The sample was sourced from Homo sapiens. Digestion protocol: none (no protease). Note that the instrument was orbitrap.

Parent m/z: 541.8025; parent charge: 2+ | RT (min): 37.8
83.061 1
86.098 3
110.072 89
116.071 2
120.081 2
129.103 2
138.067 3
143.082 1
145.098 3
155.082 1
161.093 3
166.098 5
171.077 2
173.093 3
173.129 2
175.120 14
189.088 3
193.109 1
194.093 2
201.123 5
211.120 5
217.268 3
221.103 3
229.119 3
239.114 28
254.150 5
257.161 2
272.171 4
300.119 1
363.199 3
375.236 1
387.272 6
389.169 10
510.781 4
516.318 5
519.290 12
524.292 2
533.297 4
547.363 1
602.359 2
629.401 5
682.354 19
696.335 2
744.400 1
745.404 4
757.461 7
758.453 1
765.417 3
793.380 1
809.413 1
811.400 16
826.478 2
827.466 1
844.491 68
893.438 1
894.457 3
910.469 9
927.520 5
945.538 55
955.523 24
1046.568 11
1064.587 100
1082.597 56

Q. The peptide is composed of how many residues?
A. Residue count: 9.

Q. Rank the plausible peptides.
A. HTSQIEIVR
Chance of being right: 0.99

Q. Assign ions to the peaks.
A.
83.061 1 unknown
86.098 3 imm. L/I
110.072 89 imm. H
116.071 2 unknown
120.081 2 unknown
129.103 2 unknown
138.067 3 unknown
143.082 1 unknown
145.098 3 unknown
155.082 1 unknown
161.093 3 int. TS-28
166.098 5 unknown
171.077 2 int. TS-18
173.093 3 unknown
173.129 2 unknown
175.120 14 y1
189.088 3 int. TS
193.109 1 unknown
194.093 2 unknown
201.123 5 unknown
211.120 5 a2
217.268 3 unknown
221.103 3 b2-18
229.119 3 unknown
239.114 28 b2
254.150 5 unknown
257.161 2 y2-17
272.171 4 unknown
300.119 1 unknown
363.199 3 unknown
375.236 1 unknown
387.272 6 y3
389.169 10 unknown
510.781 4 unknown
516.318 5 y4
519.290 12 unknown
524.292 2 unknown
533.297 4 unknown
547.363 1 unknown
602.359 2 unknown
629.401 5 y5
682.354 19 unknown
696.335 2 b6
744.400 1 unknown
745.404 4 unknown
757.461 7 y6
758.453 1 unknown
765.417 3 unknown
793.380 1 unknown
809.413 1 b7
811.400 16 unknown
826.478 2 y7-18
827.466 1 y7-17
844.491 68 y7
893.438 1 unknown
894.457 3 unknown
910.469 9 unknown
927.520 5 y8-18
945.538 55 y8
955.523 24 unknown
1046.568 11 unknown
1064.587 100 unknown
1082.597 56 prec

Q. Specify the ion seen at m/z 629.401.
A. The ion observed at m/z 629.401 is y5. It represents the last 5 residues (IEIVR), charge 1+.

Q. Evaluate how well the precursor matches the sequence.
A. The m/z calculates to 541.8013, so the error is +2.3 ppm.

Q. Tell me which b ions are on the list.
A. b2, b6 and b7.